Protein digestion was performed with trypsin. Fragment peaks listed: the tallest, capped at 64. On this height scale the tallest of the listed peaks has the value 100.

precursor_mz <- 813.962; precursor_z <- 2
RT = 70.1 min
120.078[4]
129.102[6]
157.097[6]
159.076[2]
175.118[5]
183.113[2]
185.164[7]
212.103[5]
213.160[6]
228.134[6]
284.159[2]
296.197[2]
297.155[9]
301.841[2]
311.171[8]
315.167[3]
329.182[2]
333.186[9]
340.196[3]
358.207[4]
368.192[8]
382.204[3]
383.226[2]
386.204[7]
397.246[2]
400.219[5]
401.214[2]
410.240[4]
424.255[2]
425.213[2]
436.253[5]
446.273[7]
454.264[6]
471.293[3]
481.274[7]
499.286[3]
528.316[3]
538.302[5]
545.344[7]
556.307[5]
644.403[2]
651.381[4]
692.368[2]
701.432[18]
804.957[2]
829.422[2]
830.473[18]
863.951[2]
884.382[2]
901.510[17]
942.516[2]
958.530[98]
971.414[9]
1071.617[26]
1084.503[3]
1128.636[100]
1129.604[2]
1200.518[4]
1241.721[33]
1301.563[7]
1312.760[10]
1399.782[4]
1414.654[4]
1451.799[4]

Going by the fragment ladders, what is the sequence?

Since the precursor at m/z 813.962 has charge 2+, its neutral mass is 1625.909 Da.

For the y series, read from the C-terminus and start from water plus a proton (19.018):
y1 175.118: +156.100 = R
y3 333.186: +158.068 = a mass that would fit A + S, or G + T
y4 446.273: +113.087 = L/I
y5 545.344: +99.071 = V
y6 644.403: +99.059 = V
y7 701.432: +57.029 = G
y8 830.473: +129.041 = E
y9 901.510: +71.037 = A
y10 958.530: +57.020 = G
y11 1071.617: +113.087 = L/I
y12 1128.636: +57.019 = G
y13 1241.721: +113.085 = L/I
y14 1312.760: +71.039 = A
y15 1399.782: +87.022 = S
From the end of the y ladder to the whole peptide (MH+): 227.13 = a mass that would fit A + R, or L/I + N, or Q + V

For the b series, read from the N-terminus and start from a proton (1.007):
b(n) 157.097: +156.090 = a mass that would fit R, or G + V
b(n) 228.134: +71.037 = A
b(n) 315.167: +87.033 = S
b(n) 386.204: +71.037 = A
b(n) 499.286: +113.082 = L/I
b(n) 556.307: +57.021 = G

From these steps alone: [gap 156.090]ASALGLGAEGVVL[gap 158.068]R. L is written for L/I.

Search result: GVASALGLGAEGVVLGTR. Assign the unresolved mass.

The gap of 156.090 is GV, calculated 156.090.
The gap of 158.068 is GT, calculated 158.069.
The whole peptide comes to 1625.910 Da, against 1625.909 measured.

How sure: 0.99
Peak assignments: 129.102 (a2), 157.097 (b2), 159.076 (internal AS), 175.118 (y1), 185.164 (internal VL-CO), 213.160 (internal VL), 228.134 (b3), 297.155 (b4-H2O), 315.167 (b4), 329.182 (internal VASA), 333.186 (y3), 358.207 (a5), 368.192 (b5-H2O), 386.204 (b5), 446.273 (y4), 471.293 (a6), 481.274 (b6-H2O), 499.286 (b6), 528.316 (y5-NH3), 538.302 (b7-H2O), 545.344 (y5), 556.307 (b7), 644.403 (y6), 651.381 (b8-H2O), 701.432 (y7), 804.957 (precursor-H2O(2+)), 830.473 (y8), 901.510 (y9), 958.530 (y10), 1071.617 (y11), 1128.636 (y12), 1241.721 (y13), 1312.760 (y14), 1399.782 (y15)